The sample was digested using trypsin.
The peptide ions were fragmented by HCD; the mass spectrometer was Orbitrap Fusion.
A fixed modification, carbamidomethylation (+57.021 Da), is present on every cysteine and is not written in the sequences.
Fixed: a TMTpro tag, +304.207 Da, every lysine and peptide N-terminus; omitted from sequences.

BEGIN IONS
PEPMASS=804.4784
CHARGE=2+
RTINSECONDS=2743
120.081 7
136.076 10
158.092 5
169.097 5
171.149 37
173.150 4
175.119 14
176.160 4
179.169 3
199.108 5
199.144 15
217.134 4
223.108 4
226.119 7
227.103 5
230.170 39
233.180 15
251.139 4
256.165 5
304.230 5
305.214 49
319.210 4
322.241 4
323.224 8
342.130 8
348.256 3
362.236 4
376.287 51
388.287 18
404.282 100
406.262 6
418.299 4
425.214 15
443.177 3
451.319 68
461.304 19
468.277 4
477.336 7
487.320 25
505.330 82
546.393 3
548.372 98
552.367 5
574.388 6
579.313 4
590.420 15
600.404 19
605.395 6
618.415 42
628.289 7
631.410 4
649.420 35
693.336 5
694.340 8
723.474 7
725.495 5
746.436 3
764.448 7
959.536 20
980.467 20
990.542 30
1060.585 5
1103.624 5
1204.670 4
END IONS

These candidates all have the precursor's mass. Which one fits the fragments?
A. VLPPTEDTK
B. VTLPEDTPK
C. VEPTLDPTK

B. Ion types: b and y; matched: 4 for A, 12 for B and 7 for C.

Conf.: 0.99
Fragment ions:
451.32  y1 +K
548.37  y2 +P
649.42  y3 +T
764.45  y4 +D
990.54  y6 +PE
1103.62  y7 +L
1204.67  y8 +T
404.28  b1 +V
505.33  b2 +T
618.42  b3 +L
959.54  b6 +PED
1060.59  b7 +T
631.41  y3-H2O
746.44  y4-H2O
487.32  b2-H2O
600.40  b3-H2O
376.29  a1
477.34  a2
590.42  a3
199.11  int. TP
227.10  int. PE
342.13  int. PED
443.18  int. PEDT
305.21  intact tag